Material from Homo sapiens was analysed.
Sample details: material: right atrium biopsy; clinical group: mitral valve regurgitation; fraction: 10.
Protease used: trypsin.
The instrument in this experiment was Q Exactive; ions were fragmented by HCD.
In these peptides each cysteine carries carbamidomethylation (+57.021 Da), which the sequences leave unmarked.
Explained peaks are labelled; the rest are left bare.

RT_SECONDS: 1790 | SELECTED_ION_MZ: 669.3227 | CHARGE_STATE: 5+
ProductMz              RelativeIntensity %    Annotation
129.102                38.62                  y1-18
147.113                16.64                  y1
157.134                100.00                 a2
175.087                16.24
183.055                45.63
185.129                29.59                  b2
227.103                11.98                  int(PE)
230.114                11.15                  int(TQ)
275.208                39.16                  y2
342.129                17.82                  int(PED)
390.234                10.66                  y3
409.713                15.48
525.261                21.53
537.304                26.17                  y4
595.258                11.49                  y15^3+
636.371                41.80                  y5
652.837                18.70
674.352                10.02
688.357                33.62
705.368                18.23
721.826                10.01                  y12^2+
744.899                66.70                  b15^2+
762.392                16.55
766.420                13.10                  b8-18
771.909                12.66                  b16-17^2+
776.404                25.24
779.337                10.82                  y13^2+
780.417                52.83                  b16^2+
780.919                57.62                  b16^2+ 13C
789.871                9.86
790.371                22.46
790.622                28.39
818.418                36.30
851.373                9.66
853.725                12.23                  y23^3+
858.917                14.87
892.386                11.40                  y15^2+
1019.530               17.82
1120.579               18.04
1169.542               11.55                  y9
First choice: AITQGNKAPARPAPDAPEDTGDSDEW(+15.99)VFDKK (prob. 35%)
Observed mass: 3341.577 Da